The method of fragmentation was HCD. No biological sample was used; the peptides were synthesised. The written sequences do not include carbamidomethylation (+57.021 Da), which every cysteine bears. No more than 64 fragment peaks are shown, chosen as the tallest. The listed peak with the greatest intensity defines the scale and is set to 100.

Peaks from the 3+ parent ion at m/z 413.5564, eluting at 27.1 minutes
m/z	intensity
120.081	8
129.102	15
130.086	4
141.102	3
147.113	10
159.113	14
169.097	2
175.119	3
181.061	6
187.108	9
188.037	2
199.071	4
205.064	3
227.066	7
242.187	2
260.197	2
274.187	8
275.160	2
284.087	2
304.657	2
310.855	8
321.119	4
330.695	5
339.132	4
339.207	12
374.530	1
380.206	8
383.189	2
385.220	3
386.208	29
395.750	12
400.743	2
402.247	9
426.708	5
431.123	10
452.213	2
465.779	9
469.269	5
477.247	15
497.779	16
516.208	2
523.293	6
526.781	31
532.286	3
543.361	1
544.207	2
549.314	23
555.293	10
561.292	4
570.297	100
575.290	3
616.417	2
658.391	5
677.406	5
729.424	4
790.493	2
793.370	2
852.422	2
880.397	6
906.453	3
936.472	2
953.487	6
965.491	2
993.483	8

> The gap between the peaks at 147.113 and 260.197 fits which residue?
The distance between the peaks is 113.084, which fits the residue mass of leucine or isoleucine (L/I), 113.084.

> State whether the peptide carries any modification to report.
Modifications to report: none.

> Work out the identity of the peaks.
immonium F at 120.081 | y1-18 at 129.102 | y1-17 at 130.086 | y1 at 147.113 | a2 at 159.113 | b2-18 at 169.097 | b2 at 187.108 | y2-18 at 242.187 | y2 at 260.197 | y7^2 at 477.247 | y8^2 at 526.781 | y9-18^2 at 561.292 | y9^2 at 570.297 | y7 at 953.487

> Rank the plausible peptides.
1. VSVTERCFIK (confident)